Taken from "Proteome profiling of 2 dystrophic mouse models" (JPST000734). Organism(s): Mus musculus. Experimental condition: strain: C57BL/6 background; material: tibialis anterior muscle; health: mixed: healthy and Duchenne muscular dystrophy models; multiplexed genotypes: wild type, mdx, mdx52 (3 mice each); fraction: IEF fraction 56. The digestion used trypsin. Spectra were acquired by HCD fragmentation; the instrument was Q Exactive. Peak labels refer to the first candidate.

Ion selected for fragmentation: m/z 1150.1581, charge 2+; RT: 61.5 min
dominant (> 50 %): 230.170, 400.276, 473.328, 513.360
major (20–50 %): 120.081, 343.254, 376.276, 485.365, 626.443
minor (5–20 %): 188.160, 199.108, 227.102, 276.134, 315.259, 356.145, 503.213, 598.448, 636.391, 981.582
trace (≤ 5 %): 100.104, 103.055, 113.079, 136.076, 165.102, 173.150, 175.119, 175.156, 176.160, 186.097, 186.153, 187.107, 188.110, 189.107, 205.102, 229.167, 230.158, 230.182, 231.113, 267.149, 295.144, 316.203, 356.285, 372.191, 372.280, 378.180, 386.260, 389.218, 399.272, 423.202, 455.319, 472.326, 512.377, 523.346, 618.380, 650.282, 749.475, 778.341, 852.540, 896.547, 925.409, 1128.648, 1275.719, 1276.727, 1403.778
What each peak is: {"376.276": "y1 +K(+229.16)", "473.328": "y2 +P", "636.391": "y3 +Y", "749.475": "y4 +L", "896.547": "y5 +F", "343.254": "b1 +(+229.16)-L", "400.276": "b2 +G", "513.360": "b3 +L", "626.443": "b4 +I", "852.540": "b6 +PE", "981.582": "b7 +E", "1128.648": "b8 +F", "1275.719": "b9 +F", "1403.778": "b10 +Q", "455.319": "y2-H2O", "618.380": "y3-H2O", "315.259": "a1", "372.280": "a2", "485.365": "a3", "598.448": "a4", "199.108": "int. PE-CO", "227.102": "int. PE", "267.149": "int. FF-CO", "276.134": "int. FQ", "295.144": "int. FF", "356.145": "int. PEE", "389.218": "int. QFL", "423.202": "int. FFQ", "503.213": "int. PEEF", "650.282": "int. PEEFF", "778.341": "int. PEEFFQ", "120.081": "immonium F", "136.076": "immonium Y", "230.170": "whole tag", "1276.727": "b9 iso1"}
Sequences that fit:
#1 (+229.16)-LGLIPEEFFQFLYPK(+229.16) (prob. 0.99)
Mods: a TMT 6/10/11-plex tag on the N-terminus and a TMT 6/10/11-plex tag on K15; Calculated mass: 2298.3070 Da; Precursor error: -2.3 ppm; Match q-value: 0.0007; Protein: ATP synthase peripheral stalk subunit b, mitochondrial (Atp5pb, Q9CQQ7); Protein's organism: Mus musculus; Precursor neutral mass: 2298.302 Da; Order not shown by the fragments: P5-E6